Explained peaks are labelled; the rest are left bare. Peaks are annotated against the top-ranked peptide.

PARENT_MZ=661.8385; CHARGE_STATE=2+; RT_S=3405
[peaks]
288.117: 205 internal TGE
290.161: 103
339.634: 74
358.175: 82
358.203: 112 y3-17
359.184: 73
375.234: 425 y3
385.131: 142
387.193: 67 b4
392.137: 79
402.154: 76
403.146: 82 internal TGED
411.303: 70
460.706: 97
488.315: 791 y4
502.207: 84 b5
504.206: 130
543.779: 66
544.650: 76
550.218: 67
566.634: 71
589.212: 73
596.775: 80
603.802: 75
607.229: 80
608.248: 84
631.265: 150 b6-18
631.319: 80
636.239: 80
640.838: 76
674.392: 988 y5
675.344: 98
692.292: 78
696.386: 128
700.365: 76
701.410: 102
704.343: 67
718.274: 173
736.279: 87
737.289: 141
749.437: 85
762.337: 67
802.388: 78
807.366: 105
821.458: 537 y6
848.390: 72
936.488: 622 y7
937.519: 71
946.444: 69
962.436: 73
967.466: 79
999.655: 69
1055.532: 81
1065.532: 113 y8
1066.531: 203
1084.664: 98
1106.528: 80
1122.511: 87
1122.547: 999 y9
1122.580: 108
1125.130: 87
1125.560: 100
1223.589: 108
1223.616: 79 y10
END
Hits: {"VTGEDFWILSR": "high, 99%"}
Modifications: none | Elemental formula: C61H91N15O18 | Theoretical neutral mass: 1321.6667 Da | Precursor mass error: -3.2 ppm | Intensity explained: 54% | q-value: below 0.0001 | Neutral mass: 1321.662 Da

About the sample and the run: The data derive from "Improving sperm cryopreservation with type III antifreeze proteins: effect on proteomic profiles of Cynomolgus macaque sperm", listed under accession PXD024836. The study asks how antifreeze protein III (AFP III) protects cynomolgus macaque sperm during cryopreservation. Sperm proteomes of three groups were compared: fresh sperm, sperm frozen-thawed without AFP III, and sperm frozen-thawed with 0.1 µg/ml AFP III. Recorded for this sample: organism: Macaca fascicularis; material: sperm. The proteins were cleaved with trypsin. Acquisition was done on timsTOF Pro.